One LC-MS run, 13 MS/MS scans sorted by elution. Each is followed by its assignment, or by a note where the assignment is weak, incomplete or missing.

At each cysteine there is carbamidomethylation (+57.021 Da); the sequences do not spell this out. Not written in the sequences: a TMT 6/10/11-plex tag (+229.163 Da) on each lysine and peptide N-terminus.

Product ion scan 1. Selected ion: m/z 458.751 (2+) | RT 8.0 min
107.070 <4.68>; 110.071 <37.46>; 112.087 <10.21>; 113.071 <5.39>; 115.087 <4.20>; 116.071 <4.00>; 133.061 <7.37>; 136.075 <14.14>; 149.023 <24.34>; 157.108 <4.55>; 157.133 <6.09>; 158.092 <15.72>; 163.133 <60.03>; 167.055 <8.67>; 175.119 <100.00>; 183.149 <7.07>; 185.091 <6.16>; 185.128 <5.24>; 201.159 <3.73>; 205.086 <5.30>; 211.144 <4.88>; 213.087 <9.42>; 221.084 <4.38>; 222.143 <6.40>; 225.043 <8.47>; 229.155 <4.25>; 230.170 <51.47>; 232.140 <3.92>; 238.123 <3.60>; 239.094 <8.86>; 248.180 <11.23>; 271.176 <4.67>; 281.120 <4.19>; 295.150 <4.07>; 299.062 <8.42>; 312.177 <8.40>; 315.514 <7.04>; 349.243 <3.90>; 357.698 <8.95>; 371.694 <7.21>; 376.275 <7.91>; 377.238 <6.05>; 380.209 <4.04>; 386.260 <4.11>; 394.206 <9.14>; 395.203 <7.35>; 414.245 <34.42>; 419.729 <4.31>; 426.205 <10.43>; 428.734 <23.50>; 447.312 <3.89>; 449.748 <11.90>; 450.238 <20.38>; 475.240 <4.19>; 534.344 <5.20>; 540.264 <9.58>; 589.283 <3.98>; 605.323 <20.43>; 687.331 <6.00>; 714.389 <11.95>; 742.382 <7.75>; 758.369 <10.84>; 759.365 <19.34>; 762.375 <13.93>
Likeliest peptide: no reliable match

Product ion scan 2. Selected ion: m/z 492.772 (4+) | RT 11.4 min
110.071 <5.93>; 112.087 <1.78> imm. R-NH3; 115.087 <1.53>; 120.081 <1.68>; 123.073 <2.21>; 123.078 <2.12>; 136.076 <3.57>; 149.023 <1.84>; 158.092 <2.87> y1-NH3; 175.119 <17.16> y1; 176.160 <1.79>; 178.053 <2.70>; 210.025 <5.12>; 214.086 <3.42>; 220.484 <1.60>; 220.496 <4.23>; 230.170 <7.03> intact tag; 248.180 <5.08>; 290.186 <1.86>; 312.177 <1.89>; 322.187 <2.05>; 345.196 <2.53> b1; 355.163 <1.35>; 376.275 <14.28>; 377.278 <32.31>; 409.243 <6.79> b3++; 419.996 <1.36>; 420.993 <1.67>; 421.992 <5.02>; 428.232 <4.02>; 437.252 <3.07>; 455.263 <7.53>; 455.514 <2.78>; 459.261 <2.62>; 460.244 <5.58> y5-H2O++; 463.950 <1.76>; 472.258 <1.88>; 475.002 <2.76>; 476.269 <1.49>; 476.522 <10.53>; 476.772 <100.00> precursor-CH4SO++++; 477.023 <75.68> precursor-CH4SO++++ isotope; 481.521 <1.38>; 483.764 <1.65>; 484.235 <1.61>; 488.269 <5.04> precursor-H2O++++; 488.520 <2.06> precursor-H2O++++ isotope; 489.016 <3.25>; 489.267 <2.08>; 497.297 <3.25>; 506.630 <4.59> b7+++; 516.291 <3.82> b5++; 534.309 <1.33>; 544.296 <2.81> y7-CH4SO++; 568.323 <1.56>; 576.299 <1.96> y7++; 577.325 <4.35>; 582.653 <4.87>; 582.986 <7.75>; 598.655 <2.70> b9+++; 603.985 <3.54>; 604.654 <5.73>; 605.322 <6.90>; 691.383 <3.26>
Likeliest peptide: DKDVDKEM(+15.99)ER
Confidence in the match: very low, 35%

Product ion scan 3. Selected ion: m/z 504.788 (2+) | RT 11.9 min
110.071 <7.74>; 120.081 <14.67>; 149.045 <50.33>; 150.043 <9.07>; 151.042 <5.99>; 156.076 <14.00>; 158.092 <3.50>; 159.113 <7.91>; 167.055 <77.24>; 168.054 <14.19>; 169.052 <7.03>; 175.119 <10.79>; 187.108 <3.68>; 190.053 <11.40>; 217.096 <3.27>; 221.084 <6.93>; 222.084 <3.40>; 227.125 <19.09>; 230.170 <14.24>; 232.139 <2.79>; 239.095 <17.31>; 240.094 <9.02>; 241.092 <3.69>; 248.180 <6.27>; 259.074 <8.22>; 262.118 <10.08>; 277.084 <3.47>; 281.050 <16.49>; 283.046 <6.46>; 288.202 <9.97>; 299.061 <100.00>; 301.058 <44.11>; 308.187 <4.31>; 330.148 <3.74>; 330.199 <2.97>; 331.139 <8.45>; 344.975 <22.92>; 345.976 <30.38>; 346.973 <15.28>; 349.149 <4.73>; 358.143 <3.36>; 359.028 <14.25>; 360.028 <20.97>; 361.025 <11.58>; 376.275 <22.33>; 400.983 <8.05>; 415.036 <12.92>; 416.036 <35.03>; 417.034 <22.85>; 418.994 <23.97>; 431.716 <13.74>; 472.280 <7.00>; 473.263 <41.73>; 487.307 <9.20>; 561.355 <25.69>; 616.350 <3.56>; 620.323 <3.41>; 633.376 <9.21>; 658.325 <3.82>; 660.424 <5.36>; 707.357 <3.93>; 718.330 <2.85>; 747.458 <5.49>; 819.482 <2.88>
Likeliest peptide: unknown

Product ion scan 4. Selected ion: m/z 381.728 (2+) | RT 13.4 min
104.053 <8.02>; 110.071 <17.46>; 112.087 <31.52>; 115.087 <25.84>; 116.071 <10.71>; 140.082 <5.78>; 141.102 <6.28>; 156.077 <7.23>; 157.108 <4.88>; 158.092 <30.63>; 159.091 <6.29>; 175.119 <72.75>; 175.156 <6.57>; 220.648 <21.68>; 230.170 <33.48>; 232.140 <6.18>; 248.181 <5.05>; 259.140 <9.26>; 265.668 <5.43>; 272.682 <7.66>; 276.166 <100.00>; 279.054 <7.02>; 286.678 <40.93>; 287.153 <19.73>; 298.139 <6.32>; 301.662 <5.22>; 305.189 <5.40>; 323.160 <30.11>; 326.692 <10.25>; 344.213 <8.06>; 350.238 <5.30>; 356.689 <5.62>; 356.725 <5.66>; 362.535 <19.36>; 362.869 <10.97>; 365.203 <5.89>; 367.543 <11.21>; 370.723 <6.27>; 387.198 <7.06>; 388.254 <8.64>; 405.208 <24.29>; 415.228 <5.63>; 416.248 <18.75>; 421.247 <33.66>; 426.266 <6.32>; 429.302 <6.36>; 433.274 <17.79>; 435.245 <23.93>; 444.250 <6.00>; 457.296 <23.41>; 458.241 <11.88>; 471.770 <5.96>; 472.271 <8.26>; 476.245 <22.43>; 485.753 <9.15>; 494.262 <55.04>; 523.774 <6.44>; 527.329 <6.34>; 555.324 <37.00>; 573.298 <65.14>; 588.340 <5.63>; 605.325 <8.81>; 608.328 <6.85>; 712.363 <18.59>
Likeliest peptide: unassigned

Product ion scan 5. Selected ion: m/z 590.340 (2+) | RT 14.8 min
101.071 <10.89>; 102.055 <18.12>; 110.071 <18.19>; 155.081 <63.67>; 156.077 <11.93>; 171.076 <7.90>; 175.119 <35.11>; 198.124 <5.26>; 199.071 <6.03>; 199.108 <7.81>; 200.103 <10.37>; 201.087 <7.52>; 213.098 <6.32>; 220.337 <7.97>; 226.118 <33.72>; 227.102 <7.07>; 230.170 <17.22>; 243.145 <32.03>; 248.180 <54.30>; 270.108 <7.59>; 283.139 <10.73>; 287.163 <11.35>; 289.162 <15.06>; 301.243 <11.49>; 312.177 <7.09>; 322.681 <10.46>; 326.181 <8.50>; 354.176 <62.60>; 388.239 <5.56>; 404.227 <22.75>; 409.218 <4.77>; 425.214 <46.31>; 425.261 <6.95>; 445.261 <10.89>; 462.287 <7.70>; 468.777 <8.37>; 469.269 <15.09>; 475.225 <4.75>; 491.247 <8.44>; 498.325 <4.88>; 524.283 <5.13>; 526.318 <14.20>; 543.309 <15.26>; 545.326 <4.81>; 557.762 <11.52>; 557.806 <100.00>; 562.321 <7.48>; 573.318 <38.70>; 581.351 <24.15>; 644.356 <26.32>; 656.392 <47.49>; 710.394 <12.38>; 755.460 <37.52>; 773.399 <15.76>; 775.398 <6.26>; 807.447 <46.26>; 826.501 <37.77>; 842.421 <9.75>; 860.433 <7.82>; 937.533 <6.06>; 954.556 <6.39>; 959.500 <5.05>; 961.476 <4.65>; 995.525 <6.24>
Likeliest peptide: no peptide assigned
Part of the spectrum fits: SAGQAESTPEGVIHR (3+), giving y1 175.119 | y2 312.177 | b2 388.239 | y3 425.261 | b3 445.261 | b4 573.318 | y5 581.351 | b5 644.356 | y6 710.394 | b6 773.399 | y7 807.447 | b7 860.433 | b8 961.476 | y9 995.525

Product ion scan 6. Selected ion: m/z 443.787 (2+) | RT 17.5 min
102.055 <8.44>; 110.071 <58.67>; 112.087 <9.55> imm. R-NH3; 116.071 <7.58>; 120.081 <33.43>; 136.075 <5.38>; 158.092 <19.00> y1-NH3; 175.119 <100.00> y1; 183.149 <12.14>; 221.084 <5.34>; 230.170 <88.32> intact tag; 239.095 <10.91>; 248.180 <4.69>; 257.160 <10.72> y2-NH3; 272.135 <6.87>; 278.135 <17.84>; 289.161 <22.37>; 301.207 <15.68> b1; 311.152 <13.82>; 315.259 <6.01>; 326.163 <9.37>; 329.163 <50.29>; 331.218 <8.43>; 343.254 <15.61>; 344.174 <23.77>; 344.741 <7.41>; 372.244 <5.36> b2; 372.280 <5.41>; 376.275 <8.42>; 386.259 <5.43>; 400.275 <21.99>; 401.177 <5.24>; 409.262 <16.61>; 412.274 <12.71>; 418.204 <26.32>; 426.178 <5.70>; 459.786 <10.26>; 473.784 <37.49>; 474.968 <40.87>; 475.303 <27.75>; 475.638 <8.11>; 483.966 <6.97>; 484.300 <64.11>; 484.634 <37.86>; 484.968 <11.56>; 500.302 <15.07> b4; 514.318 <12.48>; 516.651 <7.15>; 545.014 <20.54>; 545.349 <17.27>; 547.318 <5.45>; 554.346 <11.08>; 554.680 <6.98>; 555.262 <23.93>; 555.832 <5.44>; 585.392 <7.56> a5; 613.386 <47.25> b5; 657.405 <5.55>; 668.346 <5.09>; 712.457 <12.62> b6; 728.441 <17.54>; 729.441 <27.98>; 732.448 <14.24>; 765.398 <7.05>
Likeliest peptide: AAAGLVR
Confidence in the match: moderate, 70%
Probably mixed in: TKEEFKPIHENR (5+), giving y2 289.161 | y3 418.204 | y4 555.262 | y5 668.346 | y6 765.398

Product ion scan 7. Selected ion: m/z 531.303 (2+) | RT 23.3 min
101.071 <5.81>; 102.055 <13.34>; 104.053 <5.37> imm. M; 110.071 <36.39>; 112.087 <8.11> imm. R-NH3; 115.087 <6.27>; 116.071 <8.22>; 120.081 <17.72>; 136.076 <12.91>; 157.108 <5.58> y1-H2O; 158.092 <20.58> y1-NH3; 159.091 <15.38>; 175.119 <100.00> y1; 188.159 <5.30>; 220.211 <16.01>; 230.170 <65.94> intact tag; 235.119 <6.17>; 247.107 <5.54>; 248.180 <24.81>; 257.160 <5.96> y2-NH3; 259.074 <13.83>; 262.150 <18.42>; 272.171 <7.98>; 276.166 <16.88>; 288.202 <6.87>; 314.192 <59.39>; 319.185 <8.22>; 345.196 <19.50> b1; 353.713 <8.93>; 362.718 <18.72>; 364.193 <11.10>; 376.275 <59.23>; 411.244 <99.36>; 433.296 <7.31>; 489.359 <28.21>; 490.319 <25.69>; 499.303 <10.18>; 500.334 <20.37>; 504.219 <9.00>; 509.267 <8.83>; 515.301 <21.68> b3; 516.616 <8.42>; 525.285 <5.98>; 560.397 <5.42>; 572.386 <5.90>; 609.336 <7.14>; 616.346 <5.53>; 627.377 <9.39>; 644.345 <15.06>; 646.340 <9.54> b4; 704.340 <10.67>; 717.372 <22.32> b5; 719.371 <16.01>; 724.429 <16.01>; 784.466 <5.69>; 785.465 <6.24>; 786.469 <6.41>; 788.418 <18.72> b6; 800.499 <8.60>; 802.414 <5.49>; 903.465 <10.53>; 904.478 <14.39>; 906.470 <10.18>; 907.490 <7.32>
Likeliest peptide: DAVMAAVR
Confidence in the match: moderate, 80%

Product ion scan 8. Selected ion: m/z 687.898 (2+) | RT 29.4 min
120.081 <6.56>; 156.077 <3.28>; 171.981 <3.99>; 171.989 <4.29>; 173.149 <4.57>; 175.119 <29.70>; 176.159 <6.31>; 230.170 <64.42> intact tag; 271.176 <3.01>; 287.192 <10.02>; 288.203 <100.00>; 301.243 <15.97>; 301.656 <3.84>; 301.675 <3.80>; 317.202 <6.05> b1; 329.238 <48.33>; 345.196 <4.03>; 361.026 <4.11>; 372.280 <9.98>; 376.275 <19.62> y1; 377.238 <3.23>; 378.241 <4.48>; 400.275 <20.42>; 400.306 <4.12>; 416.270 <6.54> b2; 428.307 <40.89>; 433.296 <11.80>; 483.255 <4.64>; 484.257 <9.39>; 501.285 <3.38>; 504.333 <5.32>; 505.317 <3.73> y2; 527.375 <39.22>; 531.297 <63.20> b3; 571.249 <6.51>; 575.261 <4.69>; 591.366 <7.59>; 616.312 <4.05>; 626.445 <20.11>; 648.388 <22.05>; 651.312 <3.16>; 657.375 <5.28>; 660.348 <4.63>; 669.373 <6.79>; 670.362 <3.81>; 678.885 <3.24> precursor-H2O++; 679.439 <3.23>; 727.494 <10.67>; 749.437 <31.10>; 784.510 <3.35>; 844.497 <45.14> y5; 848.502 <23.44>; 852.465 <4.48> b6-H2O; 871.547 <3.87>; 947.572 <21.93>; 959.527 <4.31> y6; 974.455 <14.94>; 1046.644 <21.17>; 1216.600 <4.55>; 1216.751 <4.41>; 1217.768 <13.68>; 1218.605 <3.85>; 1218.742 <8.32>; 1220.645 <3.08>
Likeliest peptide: SVDPLEEK
Confidence in the match: low, 50%
Probably mixed in: VVVVTGSAGK (2+), giving b2 428.307 | y2 433.296 | y3 504.333 | b3 527.375 | y4 591.366 | b4 626.445 | y5 648.388 | b5 727.494 | y6 749.437 | b6 784.510 | y7 848.502 | b7 871.547 | y8 947.572 | y9 1046.644

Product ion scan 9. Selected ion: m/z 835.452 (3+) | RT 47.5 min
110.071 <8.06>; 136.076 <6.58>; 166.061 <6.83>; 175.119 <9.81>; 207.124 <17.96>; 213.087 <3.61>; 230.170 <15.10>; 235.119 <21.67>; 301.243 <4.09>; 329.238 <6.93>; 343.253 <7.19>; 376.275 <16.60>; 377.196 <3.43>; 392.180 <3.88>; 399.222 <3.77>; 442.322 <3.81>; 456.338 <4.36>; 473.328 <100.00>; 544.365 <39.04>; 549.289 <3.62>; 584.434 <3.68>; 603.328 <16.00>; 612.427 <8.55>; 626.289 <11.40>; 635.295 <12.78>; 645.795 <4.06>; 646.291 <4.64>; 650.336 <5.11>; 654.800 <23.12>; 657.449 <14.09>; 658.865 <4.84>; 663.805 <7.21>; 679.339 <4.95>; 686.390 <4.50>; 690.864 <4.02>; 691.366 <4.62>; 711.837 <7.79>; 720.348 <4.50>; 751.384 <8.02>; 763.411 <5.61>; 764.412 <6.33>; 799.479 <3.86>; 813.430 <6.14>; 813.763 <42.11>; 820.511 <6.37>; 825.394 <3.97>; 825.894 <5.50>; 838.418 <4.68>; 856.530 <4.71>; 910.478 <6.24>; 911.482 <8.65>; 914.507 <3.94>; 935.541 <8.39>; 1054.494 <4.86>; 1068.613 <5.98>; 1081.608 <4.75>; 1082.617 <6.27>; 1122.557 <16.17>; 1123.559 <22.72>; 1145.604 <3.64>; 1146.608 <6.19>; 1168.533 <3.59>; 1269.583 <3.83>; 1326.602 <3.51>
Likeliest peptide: no reliable match
Part of the spectrum fits: VLGIM(+15.99)QEEPHPDFPGVSTFR (3+), giving y1 175.119 | b2 442.322 | b4 612.427 | y7 763.411 | y8 910.478 | y10 1122.557 | b8 1145.604

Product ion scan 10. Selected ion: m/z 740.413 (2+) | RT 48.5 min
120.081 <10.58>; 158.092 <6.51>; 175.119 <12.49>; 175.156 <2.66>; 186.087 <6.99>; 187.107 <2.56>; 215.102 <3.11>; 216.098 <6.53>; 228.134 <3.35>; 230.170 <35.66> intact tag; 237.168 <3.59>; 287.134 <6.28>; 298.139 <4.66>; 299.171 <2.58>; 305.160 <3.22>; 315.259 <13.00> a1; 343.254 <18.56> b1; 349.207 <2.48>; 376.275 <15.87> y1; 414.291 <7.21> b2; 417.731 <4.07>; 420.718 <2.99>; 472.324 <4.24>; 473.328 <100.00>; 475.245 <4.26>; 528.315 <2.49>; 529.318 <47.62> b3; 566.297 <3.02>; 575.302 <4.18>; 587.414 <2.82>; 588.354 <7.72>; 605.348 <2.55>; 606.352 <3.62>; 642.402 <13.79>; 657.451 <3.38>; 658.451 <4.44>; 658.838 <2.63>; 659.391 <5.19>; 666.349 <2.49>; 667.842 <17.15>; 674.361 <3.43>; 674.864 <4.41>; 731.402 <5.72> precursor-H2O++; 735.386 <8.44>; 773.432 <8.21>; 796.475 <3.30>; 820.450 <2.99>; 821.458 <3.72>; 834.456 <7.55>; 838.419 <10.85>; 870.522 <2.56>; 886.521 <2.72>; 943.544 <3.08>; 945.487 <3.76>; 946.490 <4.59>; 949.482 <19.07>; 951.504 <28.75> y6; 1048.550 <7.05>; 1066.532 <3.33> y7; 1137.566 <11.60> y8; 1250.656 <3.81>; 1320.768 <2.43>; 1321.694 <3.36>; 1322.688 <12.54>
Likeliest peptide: IADMETDVK
Confidence in the match: low, 60%

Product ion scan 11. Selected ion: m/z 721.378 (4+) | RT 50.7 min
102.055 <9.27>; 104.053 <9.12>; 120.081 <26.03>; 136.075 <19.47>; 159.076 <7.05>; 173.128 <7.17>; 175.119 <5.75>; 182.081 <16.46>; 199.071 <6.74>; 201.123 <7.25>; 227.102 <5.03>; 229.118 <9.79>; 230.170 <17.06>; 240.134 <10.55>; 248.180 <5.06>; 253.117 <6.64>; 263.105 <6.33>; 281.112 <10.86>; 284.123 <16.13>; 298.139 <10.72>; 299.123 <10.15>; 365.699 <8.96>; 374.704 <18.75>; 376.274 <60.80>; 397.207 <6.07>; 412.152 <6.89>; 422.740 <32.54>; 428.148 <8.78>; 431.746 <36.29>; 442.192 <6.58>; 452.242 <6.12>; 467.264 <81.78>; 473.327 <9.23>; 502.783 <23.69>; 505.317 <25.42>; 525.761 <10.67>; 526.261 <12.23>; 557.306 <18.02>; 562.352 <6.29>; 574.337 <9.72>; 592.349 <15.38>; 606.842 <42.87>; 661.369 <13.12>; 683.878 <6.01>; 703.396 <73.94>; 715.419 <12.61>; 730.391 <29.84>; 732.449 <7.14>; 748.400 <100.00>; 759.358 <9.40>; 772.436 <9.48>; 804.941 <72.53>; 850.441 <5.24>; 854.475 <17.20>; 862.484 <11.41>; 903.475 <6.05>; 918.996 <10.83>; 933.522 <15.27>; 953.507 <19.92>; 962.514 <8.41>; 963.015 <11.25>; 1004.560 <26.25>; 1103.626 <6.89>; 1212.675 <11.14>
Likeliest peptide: none found

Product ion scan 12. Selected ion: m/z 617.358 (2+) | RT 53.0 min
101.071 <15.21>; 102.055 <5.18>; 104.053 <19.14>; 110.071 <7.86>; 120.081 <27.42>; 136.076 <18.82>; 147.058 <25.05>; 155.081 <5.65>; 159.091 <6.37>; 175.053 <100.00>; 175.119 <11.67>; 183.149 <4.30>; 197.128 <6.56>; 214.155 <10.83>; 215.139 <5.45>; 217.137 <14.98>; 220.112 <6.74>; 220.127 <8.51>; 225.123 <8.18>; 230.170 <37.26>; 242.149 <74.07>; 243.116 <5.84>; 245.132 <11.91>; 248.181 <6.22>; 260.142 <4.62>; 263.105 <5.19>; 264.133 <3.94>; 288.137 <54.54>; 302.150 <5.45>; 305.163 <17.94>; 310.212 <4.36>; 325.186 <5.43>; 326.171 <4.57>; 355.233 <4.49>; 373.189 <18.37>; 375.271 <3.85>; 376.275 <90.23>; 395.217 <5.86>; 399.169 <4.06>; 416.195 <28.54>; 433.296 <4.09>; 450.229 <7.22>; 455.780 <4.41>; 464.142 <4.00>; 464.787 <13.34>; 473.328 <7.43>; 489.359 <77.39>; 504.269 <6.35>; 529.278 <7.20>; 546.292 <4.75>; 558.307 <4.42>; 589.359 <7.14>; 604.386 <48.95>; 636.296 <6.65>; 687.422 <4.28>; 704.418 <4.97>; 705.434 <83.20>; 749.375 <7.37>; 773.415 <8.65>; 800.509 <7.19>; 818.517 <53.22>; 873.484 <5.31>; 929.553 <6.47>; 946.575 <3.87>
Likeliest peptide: unidentified

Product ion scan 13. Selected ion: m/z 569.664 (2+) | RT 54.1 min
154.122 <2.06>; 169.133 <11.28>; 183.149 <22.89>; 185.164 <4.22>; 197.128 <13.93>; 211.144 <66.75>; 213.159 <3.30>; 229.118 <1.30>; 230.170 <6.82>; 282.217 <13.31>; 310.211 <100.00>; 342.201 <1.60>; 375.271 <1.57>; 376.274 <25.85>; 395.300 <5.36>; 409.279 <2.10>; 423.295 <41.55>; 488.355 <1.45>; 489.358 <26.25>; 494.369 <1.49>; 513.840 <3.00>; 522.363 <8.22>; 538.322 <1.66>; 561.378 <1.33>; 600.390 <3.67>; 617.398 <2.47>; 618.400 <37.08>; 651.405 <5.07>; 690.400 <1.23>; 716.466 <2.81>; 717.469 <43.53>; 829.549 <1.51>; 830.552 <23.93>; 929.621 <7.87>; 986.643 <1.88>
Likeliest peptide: none found

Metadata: Sample source (organism): Oceanidesulfovibrio marinus. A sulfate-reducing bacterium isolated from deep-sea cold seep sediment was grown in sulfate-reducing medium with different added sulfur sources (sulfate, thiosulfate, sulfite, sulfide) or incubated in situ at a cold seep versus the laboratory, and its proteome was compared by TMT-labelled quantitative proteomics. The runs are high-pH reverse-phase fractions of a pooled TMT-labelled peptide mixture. Experimental condition: run type: fraction series; strain: CS1; material: cells. The sample was digested using trypsin. These are HCD spectra acquired on Q Exactive Plus.